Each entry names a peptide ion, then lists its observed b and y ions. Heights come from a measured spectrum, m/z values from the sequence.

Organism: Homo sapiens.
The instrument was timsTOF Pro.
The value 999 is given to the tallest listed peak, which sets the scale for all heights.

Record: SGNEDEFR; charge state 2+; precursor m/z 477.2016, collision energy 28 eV
322.1874	662	y2
451.2299	959	y3
503.1732	554	b5
566.2569	457	y4
695.2995	645	y5
809.3424	999	y6
866.3639	348	y7

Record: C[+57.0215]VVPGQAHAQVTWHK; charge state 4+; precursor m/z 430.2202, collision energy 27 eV
284.1717	652	y2
359.1747	500	b3
425.2054	999	b8^2
456.2275	711	b4
470.2510	914	y3
539.2831	711	y9^2
571.2987	762	y4
631.8231	991	y11^2
670.3671	440	y5
712.3447	237	b7
798.4257	686	y6
869.4628	652	y7
1006.5217	398	y8

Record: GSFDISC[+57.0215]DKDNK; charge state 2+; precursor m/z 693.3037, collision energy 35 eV
376.1827	382	y3
407.1561	560	b4
504.2776	617	y4
607.2722	658	b6
619.3046	528	y5
779.3352	577	y6
866.3672	999	y7
979.4513	560	y8
1094.4783	430	y9

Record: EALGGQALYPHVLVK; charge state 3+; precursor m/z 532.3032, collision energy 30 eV
246.1812	719	y2
314.1711	416	b3
346.7263	961	y6^2
359.2653	628	y3
428.2140	507	b5
428.2580	999	y7^2
458.3337	840	y4
556.2726	545	b6
595.3926	469	y5
627.3097	310	b7
641.3693	674	y12^2
692.4454	386	y6
855.5087	530	y7
968.5928	371	y8
1039.6299	560	y9
1281.7314	204	y12

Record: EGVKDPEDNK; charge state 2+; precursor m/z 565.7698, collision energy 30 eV
505.2253	776	y4
529.2617	426	b5
602.2780	335	y5
717.3050	608	y6
845.4000	747	y7
870.3840	999	b8
1001.4898	531	y9

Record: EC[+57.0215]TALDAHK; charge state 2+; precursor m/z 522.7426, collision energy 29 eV
470.2358	999	y4
583.3198	461	y5
654.3569	367	y6
755.4046	386	y7
915.4353	538	y8

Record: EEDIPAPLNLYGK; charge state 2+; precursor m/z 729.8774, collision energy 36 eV
259.0925	451	b2
367.1976	652	y3
374.1194	305	b3
487.2035	524	b4
594.3246	262	y5
707.4086	439	y6
804.4614	505	y7
875.4985	591	y8
972.5513	999	y9
1200.6624	493	y11

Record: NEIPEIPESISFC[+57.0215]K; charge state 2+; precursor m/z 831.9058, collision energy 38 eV
244.0928	830	b2
357.1768	929	b3
454.2119	625	y3
541.2439	642	y4
583.2722	421	b5
654.3279	999	y5
696.3563	543	b6
741.3600	818	y6
870.4026	315	y7
922.4517	321	b8
967.4553	415	y8
1009.4836	146	b9
1080.5394	280	y9
1306.6348	292	y11
1419.7189	292	y12

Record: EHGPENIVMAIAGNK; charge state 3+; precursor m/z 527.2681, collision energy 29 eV
318.1772	625	y3
389.2143	522	y4
573.3355	438	y6
664.2686	999	b6
704.3760	509	y7
777.3526	722	b7
803.4444	258	y8

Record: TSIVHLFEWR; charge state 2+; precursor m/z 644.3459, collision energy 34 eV
302.1711	632	b3
361.1983	310	y2
538.2984	194	b5
637.3093	450	y4
651.3824	293	b6
750.3933	392	y5
887.4523	999	y6
986.5207	210	y7
1099.6047	305	y8